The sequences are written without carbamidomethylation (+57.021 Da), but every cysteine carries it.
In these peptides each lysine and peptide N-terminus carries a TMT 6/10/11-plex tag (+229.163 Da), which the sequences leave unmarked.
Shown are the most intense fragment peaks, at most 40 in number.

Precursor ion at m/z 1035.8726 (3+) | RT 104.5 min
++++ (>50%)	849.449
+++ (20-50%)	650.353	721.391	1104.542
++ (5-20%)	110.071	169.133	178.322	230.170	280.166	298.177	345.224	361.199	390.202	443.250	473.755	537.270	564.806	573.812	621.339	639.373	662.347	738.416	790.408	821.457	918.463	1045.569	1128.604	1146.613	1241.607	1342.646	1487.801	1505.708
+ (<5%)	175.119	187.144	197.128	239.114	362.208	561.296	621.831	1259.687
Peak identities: 175.119 [y1 +R]; 345.224 [y3 +LG]; 561.296 [y5 +SE]; 662.347 [y6 +T]; 790.408 [y7 +Q]; 918.463 [y8 +Q]; 1104.542 [y9 +W]; 1241.607 [y10 +H]; 1342.646 [y11 +T]; 1505.708 [y12 +Y]; 390.202 [b1 +C]; 537.270 [b2 +F]; 650.353 [b3 +L]; 721.391 [b4 +A]; 849.449 [b5 +Q]; 1045.569 [b7 +PV]; 1146.613 [b8 +T]; 1259.687 [b9 +L]; 1487.801 [b11 +LD]; 1128.604 [b8-H2O]; 362.208 [a1]; 821.457 [a5]; 169.133 [internal PV-CO]; 197.128 [internal PV]; 239.114 [internal TH]; 280.166 [internal PVT-H2O]; 298.177 [internal PVT]; 443.250 [internal TLLD]; 639.373 [internal PVTLLD]; 110.071 [Imm-H]; 230.170 [intact tag]
Best hit: CFLAQPVTLLDIYTHWQQTSELGR (prob. 99%)
Modified residues: only the fixed ones; Molecular formula: C138[13C]4H218N35[15N]O40S; Share of listed intensity explained: 87%; Cleavages seen: 19 of 23; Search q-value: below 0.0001; From protein: Treacle protein (TCOF1, Q13428); Residues: 38-61; Neutral mass: 3104.596 Da; Order not shown by the fragments: P6-V7, L10-D11, S20-E21, L22-G23

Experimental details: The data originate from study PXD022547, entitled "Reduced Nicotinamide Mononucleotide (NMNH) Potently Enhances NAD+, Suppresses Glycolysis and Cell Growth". Taxon: Homo sapiens. The proteins had been digested by trypsin. Instrument and fragmentation method: Orbitrap Fusion Lumos, HCD.